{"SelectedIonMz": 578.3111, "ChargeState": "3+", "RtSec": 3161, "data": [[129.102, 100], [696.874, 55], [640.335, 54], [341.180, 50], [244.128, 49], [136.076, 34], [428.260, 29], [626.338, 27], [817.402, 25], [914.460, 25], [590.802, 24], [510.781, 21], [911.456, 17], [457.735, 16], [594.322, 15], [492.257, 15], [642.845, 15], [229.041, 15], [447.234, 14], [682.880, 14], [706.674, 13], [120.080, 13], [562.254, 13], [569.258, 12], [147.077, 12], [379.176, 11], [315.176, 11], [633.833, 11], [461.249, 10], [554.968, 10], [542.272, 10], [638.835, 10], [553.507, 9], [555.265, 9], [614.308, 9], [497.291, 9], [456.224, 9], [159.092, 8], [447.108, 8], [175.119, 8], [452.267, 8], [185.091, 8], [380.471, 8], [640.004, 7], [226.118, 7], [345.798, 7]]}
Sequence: KDQELSPREPVLPPQ (99%)
Mods: none; Protein: NADH dehydrogenase [ubiquinone] 1 beta subcomplex subunit 6 (NDUFB6, O95139); Organism: Homo sapiens; Neutral mass: 1731.911 Da
Fragment ions:
- 696.874: b12++
- 640.335: b11++
- 341.180: y3
- 244.128: b2
- 590.802: b10++
- 147.077: y1
- 542.272: b9++
- 614.308: b5
- 226.118: b2-H2O

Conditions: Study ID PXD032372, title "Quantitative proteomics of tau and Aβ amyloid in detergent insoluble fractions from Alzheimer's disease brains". Taxonomy: Homo sapiens. Sample conditions: material: frontal cortex; clinical group: Alzheimer's disease. enzyme=Lys-N. Instrument: Orbitrap Eclipse (fragmentation by HCD).